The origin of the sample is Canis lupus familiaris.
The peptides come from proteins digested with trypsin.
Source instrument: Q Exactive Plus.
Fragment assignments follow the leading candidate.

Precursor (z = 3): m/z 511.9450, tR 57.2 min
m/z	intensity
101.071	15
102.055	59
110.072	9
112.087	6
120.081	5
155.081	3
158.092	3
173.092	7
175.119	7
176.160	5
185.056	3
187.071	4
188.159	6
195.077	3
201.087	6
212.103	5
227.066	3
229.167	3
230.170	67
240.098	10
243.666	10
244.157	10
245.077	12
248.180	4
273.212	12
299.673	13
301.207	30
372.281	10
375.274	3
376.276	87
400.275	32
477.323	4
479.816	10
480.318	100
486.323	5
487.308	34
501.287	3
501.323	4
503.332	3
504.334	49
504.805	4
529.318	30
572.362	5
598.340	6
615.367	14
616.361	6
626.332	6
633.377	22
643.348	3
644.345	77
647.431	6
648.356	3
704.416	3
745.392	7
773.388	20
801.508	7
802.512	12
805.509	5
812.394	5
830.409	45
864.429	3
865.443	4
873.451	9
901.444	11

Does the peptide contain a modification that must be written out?
Yes. On the peptide: a TMT 6/10/11-plex tag on the N-terminus and a TMT 6/10/11-plex tag on K10.

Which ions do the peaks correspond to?
376.276: y1; 504.334: y2; 633.377: y3; 704.416: y4; 301.207: b1; 400.275: b2; 529.318: b3; 644.345: b4; 773.388: b5; 830.409: b6; 901.444: b7; 486.323: y2-H2O; 487.308: y2-NH3; 244.157: y2-NH3^2+; 615.367: y3-H2O; 873.451: y6-NH3; 626.332: b4-H2O; 812.394: b6-H2O; 273.212: a1; 372.281: a2; 501.323: a3; 745.392: a5; 173.092: internal AE-CO; 187.071: internal EG; 201.087: internal AE; 227.066: internal ED-H2O; 245.077: internal ED; 101.071: Q immonium; 102.055: E immonium; 230.170: whole tag

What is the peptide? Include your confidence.
(tmt)-AVEDEGAEQK(tmt)
Certainty: 99%
Also possible: none found

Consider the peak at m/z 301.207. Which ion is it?
mz=301.207; ion=b1; description=the first residue (A), charge 1+

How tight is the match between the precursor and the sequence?
From the calculated m/z, 511.9435, an error of +2.8 ppm follows.